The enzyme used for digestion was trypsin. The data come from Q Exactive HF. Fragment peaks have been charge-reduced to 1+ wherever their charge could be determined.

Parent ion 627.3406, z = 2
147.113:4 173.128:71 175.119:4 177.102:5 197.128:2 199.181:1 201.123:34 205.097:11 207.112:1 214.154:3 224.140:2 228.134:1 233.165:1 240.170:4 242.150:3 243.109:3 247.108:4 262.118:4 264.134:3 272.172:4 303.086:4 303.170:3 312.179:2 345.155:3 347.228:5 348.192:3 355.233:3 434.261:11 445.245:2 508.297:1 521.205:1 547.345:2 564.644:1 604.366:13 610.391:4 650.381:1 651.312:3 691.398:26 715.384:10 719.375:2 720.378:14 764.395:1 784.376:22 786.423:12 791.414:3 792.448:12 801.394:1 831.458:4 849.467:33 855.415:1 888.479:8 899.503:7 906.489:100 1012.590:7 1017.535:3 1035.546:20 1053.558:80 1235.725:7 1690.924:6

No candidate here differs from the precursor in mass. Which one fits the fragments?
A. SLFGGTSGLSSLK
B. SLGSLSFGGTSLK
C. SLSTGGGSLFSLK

The answer is SLFGGTSGLSSLK, option A. Matching b and y ions: 12 for A, 4 for B and 4 for C.

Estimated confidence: near certain
Identified fragments:
147.113 y1
173.128 a2
177.102 int(FG-CO)
201.123 b2
205.097 int(FG)
262.118 int(FGG)
347.228 y3
348.192 b3
434.261 y4
547.345 y5
604.366 y6
691.398 y7
792.448 y8
831.458 y9-H2O
849.467 y9
888.479 y10-H2O
906.489 y10
1035.546 y11-H2O
1053.558 y11